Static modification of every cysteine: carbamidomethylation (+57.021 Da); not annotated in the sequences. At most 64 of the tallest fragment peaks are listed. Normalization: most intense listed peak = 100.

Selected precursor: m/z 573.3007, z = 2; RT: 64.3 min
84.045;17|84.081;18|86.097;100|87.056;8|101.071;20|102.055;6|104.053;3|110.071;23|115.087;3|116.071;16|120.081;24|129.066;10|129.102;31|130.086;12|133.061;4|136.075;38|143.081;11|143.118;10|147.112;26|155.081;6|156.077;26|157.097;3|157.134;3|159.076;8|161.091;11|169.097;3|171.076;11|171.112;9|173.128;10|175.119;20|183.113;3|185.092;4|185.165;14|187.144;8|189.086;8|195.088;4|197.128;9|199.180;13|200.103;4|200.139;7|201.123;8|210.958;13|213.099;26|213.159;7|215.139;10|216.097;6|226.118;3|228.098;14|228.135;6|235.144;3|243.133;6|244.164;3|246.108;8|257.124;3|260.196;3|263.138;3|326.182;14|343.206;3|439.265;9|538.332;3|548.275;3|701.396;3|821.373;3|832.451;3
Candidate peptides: {"STGAQYVILGH": "99%"}
Modifications: none | Formula: C51H80N14O16 | Theoretical neutral mass: 1144.5877 Da | Cleavages seen: 8 of 10 | Stretches of unproven order: S1-T2, A4-Q5
Annotation: immonium Q-17 84.045, immonium L/I 86.097, immonium Q 101.071, immonium H 110.071, int GA 129.066, immonium Y 136.075, int LG-28 143.118, y_1 156.077, int TG 159.076, a_2 161.091, b_2-18 171.076, int LG 171.112, int VI-28 185.165, b_2 189.086, y_2-18 195.088, int AQ 200.103, y_2 213.099, int VI 213.159, b_3-18 228.098, int YV-28 235.144, b_3 246.108, int GAQ 257.124, int YV 263.138, y_3 326.182, y_4 439.265, y_5 538.332, y_6 701.396

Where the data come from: Conditions of this sample: organism: human gut metagenome; material: feces. The digestion used trypsin. The peptides were measured on Q Exactive HF.